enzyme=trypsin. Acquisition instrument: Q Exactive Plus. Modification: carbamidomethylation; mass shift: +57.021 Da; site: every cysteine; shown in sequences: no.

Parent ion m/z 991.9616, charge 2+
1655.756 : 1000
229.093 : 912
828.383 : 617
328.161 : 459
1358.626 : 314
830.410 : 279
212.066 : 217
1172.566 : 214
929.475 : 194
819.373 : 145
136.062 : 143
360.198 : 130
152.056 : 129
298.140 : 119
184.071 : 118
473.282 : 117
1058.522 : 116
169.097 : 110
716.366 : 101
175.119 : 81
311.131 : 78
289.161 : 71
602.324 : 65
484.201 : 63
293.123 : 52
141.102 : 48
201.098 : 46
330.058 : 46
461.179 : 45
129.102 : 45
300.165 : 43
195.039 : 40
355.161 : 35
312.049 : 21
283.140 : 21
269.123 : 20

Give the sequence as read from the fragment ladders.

For precursor m/z 991.9616 and charge 2+: neutral mass 1981.909 Da.

y-ion series, C-terminus onward, starting at 19.018 (water plus a proton):
y1 175.119: +156.101 = R
y2 289.161: +114.042 = N
y3 360.198: +71.037 = A
y4 473.282: +113.084 = L/I
y5 602.324: +129.042 = E
y6 716.366: +114.042 = N
y7 830.410: +114.044 = N
y8 929.475: +99.065 = V
y9 1058.522: +129.047 = E
y10 1172.566: +114.044 = N
y? 1358.626: +186.060 = a gap consistent with W, or A + D, or E + G
y? 1655.756: +297.130 = an unread stretch
The whole peptide (MH+) lies 327.16 above the last y ion, matching an unread stretch

For the b series, read from the N-terminus and start from a proton (1.007):
b2 229.093: +228.086 = a gap consistent with M + P, or N + N
b3 328.161: +99.068 = V

From these steps alone: (228.086 Da)V(297.130 Da)(186.060 Da)NEVNNELANR. L is written for L/I.

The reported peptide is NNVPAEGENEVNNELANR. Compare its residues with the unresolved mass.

Gap 228.086 -> NN (228.086)
Gap 297.130 -> PAE (297.132)
Gap 186.060 -> GE (186.064)
Calculated mass 1981.909 Da; observed 1981.909 Da.

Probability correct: 0.99
Ions assigned: {"int(PA-CO)": 141.102, "int(PA)": 169.097, "y1": 175.119, "a2": 201.098, "b2-NH3": 212.066, "b2": 229.093, "y2": 289.161, "int(PAE)": 298.140, "a3": 300.165, "b3-NH3": 311.131, "b3": 328.161, "int(PAEG)": 355.161, "y3": 360.198, "y4": 473.282, "int(PAEGE)": 484.201, "y5": 602.324, "y6": 716.366, "y15-H2O²⁺": 819.373, "y15²⁺": 828.383, "y7": 830.410, "y8": 929.475, "y9": 1058.522, "y10": 1172.566, "y12": 1358.626, "y15": 1655.756}